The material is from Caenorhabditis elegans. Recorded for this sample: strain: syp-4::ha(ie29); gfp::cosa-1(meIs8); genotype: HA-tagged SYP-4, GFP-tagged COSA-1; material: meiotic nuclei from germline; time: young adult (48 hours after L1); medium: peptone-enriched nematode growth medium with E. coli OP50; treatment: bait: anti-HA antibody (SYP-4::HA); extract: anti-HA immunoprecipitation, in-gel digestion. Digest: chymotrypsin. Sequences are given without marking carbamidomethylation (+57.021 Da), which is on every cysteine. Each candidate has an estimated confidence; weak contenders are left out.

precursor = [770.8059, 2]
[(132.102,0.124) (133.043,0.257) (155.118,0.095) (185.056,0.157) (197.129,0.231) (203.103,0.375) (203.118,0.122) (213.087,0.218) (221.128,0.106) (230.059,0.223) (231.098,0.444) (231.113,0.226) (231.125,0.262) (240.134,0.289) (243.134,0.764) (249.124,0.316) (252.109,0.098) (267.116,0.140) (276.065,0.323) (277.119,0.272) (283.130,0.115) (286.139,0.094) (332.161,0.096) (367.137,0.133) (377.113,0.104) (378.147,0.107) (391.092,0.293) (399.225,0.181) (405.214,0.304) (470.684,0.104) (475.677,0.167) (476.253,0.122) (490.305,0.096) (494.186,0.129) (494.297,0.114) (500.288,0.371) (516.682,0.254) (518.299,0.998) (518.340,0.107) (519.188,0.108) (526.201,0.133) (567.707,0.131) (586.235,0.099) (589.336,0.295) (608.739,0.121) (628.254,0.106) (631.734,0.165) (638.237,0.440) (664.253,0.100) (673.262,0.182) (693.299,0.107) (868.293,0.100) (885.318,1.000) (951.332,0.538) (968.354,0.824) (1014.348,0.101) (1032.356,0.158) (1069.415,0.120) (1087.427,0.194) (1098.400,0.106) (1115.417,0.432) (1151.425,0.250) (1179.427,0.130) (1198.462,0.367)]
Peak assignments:
| m/z | ion |
|---|---|
| 132.102 | y1 +L |
| 276.065 | b2 +CD |
| 391.092 | b3 +D |
| 519.188 | b4 +K |
| 885.318 | b7 +HND |
| 1032.356 | b8 +M[Oxidation] |
| 516.682 | b8^2 |
| 1179.427 | b9 +F |
| 243.134 | y2-18 |
| 638.237 | b5-18 |
| 868.293 | b7-17 |
| 968.354 | b8-64 |
| 1014.348 | b8-18 |
| 631.734 | b10-18^2 |
| 133.043 | a1 |
| 1151.425 | a9 |
| 367.137 | int(HND) |
| 377.113 | int(NDM[Oxidation]) |
Interpretation: CDDKHNDM[Oxidation]FTEL
Chance of being right: 99%
Elemental formula: C62H93N17O25S2
Calculated mass: 1539.5970 Da
Explained intensity: 36%
Bonds covered: 7 of 11
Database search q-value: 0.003
Protein: Adenosine kinase (adk-1, Q93934)
Species: Caenorhabditis elegans
Measured neutral mass: 1539.597 Da
Order not fixed by the main ion series: C1-D2, H5-D7, T10-E11